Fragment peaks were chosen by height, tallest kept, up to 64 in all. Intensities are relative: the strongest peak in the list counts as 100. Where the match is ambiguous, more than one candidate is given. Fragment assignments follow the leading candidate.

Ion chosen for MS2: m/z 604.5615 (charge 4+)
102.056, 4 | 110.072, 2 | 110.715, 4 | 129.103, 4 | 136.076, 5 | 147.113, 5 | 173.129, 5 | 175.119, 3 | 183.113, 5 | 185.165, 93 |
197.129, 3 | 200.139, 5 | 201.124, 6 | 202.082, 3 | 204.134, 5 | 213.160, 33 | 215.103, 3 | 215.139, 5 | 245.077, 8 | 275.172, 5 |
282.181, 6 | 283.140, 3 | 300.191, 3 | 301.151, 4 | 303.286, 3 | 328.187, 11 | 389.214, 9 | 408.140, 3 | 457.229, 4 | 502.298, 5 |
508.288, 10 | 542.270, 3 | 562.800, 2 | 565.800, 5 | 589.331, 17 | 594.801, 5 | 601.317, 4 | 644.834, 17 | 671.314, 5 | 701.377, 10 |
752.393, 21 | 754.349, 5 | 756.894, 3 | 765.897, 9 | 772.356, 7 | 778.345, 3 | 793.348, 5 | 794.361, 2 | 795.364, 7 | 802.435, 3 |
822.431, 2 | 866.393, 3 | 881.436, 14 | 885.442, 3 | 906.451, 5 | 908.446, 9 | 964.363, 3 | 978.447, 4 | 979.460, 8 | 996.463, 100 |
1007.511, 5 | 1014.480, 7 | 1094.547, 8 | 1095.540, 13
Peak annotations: {"E immonium": 102.056, "y1": 175.119, "y9++": 508.288, "b5": 542.270, "y10++": 565.800, "y11++": 601.317, "y12++": 644.834, "b6": 671.314, "y13++": 701.377, "b7-H2O": 754.349, "y14-H2O++": 756.894, "y14++": 765.897, "b7": 772.356, "y7": 802.435, "y15++": 822.431, "b8": 885.442, "b9-H2O": 996.463, "b9": 1014.480}
Rank 1: RQEGAETLELSADGRPVTTQTR, confident
Formula: C98H167N33O38
Calculated monoisotopic mass: 2414.2150 Da
Precursor error: +0.8 ppm
Bond coverage: 11 of 21
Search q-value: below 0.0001
Source protein: Vesicular glutamate transporter 1 (SLC17A7, Q9P2U7)
Protein positions: 26-47
Neutral mass: 2414.217 Da
Order not fixed by the main ion series: R1-A5, G14-R15, P16-T21

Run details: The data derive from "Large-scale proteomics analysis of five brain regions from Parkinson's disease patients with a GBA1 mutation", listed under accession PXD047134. Material from Homo sapiens was analysed. The peptides come from proteins digested with trypsin. The peptide ions were fragmented by HCD; the mass spectrometer was Q Exactive HF.